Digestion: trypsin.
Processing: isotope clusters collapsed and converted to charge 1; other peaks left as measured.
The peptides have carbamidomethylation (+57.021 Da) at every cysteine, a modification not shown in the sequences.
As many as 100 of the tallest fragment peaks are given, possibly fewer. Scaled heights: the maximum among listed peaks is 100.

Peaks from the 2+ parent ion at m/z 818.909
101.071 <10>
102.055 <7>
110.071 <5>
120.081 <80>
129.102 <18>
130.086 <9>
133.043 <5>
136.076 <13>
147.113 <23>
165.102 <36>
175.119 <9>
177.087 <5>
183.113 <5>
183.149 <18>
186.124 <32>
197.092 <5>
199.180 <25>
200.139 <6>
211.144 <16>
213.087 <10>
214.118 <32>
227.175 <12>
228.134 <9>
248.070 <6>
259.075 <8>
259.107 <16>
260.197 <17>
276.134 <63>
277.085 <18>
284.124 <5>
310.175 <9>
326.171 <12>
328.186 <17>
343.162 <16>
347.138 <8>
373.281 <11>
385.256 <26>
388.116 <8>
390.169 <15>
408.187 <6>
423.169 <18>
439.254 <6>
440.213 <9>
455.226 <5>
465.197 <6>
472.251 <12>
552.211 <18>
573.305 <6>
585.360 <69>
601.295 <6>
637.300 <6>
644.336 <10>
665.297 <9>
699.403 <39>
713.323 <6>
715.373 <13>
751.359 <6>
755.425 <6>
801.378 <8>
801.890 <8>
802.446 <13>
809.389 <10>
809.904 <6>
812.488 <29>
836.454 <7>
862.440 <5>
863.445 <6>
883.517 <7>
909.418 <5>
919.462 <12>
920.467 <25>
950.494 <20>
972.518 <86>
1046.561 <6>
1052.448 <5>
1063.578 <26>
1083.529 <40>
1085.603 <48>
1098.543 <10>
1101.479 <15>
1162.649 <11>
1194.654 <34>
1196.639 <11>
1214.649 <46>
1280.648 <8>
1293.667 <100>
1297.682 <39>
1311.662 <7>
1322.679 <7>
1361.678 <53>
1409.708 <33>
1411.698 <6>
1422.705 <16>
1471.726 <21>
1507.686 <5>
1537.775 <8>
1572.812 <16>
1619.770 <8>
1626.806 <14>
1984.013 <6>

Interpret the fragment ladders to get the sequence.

Converting the precursor at m/z 818.909 (2+) to neutral mass gives 1635.803 Da.

y series | from C-terminus | start H2O + H+ (19.018):
y1 147.113: +128.095 = K
y2 260.197: +113.084 = L/I
y3 373.281: +113.084 = L/I
y5 585.360: +212.079 = a gap consistent with D + P
y6 699.403: +114.043 = N
y7 812.488: +113.085 = L/I
y8 972.518: +160.030 = C(+57.02)
y9 1085.603: +113.085 = L/I
y10 1214.649: +129.046 = E
y11 1361.678: +147.029 = M(+15.99)
Last y ion to whole peptide (MH+): 275.13 = a gap consistent with F + Q, or K + M(+15.99)

From a start of one proton (1.007), the b ions read from the N-terminal end:
b2 276.134: +275.127 = a gap consistent with F + Q, or K + M(+15.99)
b3 423.169: +147.035 = M(+15.99)
b4 552.211: +129.042 = E
b5 665.297: +113.086 = L/I
b(n) 1052.448: +387.151 = an open gap

What the steps support is [275.127]M[Oxidation]ELCLN[212.079]LLK; they leave the rest open. I and L are not distinguished.

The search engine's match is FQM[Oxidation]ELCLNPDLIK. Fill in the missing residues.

FQ weighs 275.127, for the gap of 275.127.
PD weighs 212.080, for the gap of 212.079.
Total: 1635.800 Da calculated, 1635.803 Da from the precursor.

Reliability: 99%
Assigned peaks: 101.071 immonium Q, 102.055 immonium E, 120.081 immonium F, 129.102 y1-H2O, 130.086 y1-NH3, 133.043 immonium C(cam), 147.113 y1, 259.107 b2-NH3, 260.197 y2, 276.134 b2, 326.171 internal PDL, 373.281 y3, 390.169 internal M[Oxidation]EL, 423.169 b3, 439.254 internal PDLI, 440.213 internal LNPD, 552.211 b4, 585.360 y5, 601.295 b5-CH4SO, 637.300 a5, 665.297 b5, 699.403 y6, 809.904 parent-H2O 2+, 812.488 y7, 972.518 y8, 1052.448 b8, 1085.603 y9, 1196.639 y10-H2O, 1214.649 y10, 1297.682 y11-CH4SO, 1361.678 y11, 1471.726 y12-H2O